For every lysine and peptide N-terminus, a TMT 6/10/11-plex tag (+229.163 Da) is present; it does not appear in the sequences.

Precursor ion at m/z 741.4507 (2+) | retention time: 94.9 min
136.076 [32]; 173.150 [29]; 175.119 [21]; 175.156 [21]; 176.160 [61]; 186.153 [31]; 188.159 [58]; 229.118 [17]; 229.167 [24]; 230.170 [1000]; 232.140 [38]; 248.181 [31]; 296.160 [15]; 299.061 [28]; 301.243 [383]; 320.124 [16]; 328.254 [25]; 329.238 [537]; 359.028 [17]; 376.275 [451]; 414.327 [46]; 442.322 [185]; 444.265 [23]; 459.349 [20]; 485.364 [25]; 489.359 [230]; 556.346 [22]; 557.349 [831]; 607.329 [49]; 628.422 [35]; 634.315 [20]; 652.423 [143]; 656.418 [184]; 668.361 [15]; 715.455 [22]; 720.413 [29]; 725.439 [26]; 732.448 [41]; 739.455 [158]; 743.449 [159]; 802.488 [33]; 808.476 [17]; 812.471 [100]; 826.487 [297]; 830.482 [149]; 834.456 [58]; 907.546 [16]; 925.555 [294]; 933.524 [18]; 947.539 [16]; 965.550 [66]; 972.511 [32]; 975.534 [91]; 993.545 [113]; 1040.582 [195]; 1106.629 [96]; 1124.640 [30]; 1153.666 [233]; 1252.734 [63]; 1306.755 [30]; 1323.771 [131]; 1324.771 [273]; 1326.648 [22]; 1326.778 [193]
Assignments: 376.275: y1 | 489.359: y2 | 652.423: y3 | 739.455: y4 | 826.487: y5 | 925.555: y6 | 1040.582: y7 | 1153.666: y8 | 329.238: b1 | 442.322: b2 | 557.349: b3 | 656.418: b4 | 743.449: b5 | 830.482: b6 | 993.545: b7 | 1106.629: b8 | 808.476: y5-H2O | 907.546: y6-H2O | 725.439: b5-H2O | 812.471: b6-H2O | 975.534: b7-H2O | 301.243: a1 | 414.327: a2 | 628.422: a4 | 715.455: a5 | 802.488: a6 | 965.550: a7 | 732.448: precursor-H2O++ | 229.118: int. ID | 136.076: immonium Y | 230.170: tag ion
Match: VIDVSSYLK [near certain, 99%]
PTMs: only the fixed ones | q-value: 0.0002 | Protein match: Apolipoprotein lipid transfer particle (Apoltp, Q7KTG2)

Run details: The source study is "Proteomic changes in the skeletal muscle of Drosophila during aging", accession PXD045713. The sample comes from Drosophila melanogaster. Digestion enzyme: trypsin. Spectra were recorded on Orbitrap Fusion using HCD fragmentation.